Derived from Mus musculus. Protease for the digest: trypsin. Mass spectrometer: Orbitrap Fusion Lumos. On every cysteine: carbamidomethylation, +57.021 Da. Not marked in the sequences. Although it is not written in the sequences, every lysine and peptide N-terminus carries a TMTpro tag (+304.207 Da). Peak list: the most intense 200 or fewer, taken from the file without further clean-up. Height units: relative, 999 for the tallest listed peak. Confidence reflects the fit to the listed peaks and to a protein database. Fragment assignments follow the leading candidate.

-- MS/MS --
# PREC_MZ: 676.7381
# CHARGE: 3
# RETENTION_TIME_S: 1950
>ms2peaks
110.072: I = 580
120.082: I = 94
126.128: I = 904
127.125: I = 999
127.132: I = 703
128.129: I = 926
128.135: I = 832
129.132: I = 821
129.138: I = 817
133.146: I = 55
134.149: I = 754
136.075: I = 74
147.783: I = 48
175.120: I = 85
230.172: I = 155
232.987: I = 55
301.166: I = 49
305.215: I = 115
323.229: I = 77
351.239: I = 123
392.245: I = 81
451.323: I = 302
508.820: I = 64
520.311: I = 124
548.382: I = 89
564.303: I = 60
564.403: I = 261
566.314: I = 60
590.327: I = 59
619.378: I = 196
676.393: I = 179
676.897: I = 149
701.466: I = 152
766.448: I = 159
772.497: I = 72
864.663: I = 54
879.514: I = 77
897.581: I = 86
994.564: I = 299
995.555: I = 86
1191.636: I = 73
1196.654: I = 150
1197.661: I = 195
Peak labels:
immonium H: 110.072
immonium F: 120.082
reporter ion: 126.128
reporter ion: 127.125
reporter ion: 127.132
reporter ion: 128.129
reporter ion: 128.135
reporter ion: 129.132
reporter ion: 129.138
reporter ion: 133.146
reporter ion: 134.149
tag ion: 305.215
y3^2: 351.239
b1: 392.245
y1: 451.323
b2: 520.311
y2: 564.403
b7^2: 566.314
b3: 619.378
y3: 701.466
b4: 766.448
b5: 879.514
y5: 897.581
b6: 994.564
Likeliest peptide: SQVFIDHPVHLK
Probability: 99%
Lower-ranked matches: -
Mods: only the fixed ones
Share of listed intensity explained: 84%
Cleavages seen: 10 of 11
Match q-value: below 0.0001
Protein's organism: Mus musculus
Residues whose order the peaks leave open: P8-V9